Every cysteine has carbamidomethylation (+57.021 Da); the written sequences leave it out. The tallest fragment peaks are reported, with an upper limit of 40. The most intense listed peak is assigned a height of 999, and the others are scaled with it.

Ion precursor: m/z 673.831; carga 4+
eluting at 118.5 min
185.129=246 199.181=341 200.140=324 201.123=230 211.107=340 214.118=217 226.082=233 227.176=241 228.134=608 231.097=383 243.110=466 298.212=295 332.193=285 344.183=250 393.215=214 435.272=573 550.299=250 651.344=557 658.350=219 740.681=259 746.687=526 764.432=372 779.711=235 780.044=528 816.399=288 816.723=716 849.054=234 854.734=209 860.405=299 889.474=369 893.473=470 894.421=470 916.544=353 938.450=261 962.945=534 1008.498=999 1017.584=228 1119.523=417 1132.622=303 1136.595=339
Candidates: {"INQVEALHEYNNMKDELTDFLR": "99%"}
PTMs: none
Elemental formula: C117H182N32O39S
Calculated monoisotopic mass: 2691.2963 Da
Intensity explained: 60%
From protein: Putative E3 ubiquitin-protein ligase UBR7 (NEMVEDRAFT_v1g114533, A7SDR6)
Location: 355-376
Organism: Nematostella vectensis
Measured neutral mass: 2691.295 Da
Residues whose order the peaks leave open: E5-L7, E9-M13, F20-R22
Fragment assignments: 1008.498 = y8, 228.134 = b2, 435.272 = y3, 651.344 = y5, 962.945 = y15 2+, 780.044 = y19 3+ isotope, 746.687 = y18 3+, 894.421 = y14 2+, 893.473 = y7, 243.110 = int. NQ, 1119.523 = y18 2+, 764.432 = y6, 211.107 = b2-NH3, 1136.595 = y9, 200.140 = a2, 860.405 = y21 3+, 550.299 = y4, 344.183 = int. ELT, 185.129 = int. AL, 779.711 = y19 3+

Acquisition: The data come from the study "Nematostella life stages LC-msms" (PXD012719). The sample was prepared from Nematostella vectensis. Digestion enzyme: trypsin. Instrument and fragmentation method: Q Exactive, HCD.